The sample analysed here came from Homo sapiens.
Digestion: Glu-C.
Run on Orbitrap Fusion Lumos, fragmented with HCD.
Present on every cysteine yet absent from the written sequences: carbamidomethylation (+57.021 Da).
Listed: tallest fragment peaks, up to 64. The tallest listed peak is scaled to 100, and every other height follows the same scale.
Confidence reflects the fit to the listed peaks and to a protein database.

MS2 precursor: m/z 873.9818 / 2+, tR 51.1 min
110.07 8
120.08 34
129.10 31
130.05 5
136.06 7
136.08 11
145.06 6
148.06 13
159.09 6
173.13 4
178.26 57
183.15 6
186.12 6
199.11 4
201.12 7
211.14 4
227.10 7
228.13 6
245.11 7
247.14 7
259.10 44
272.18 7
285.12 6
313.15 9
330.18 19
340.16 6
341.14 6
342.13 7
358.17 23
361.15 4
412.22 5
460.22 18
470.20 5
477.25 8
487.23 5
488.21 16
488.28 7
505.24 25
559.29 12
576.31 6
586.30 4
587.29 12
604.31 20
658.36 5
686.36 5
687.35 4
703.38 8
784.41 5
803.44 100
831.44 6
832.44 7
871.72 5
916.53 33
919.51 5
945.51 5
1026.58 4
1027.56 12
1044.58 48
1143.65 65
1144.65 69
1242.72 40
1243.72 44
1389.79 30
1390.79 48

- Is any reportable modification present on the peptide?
  Nope.

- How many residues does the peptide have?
  Length: 16 residues.

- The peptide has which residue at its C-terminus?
  Glutamate, symbol E.

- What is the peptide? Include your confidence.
  SGNVFVVQLPAFRALE [secure]

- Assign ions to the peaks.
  {"120.08": "immonium F", "130.05": "y1-H2O", "145.06": "b2", "148.06": "y1", "183.15": "LP-CO internal", "211.14": "LP internal", "228.13": "VQ internal", "247.14": "VF internal", "259.10": "b3", "330.18": "a4", "340.16": "b4-H2O", "341.14": "b4-NH3", "358.17": "b4", "477.25": "a5", "487.23": "b5-H2O", "488.21": "b5-NH3", "488.28": "y4", "505.24": "b5", "576.31": "a6", "586.30": "b6-H2O", "587.29": "b6-NH3", "604.31": "b6", "686.36": "b7-NH3", "703.38": "b7", "803.44": "y7", "831.44": "b8", "916.53": "y8", "1026.58": "y9-H2O", "1027.56": "y9-NH3", "1044.58": "y9", "1143.65": "y10", "1144.65": "y10 iso1", "1242.72": "y11", "1243.72": "y11 iso1", "1389.79": "y12", "1390.79": "y12 iso1"}

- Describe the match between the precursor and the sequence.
  +1.5 ppm, based on a calculated m/z of 873.9805.

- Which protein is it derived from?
  LLGL scribble cell polarity complex component 2 (LLGL2, Q6P1M3), residues 150 to 165.

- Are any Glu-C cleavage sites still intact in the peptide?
  It has none.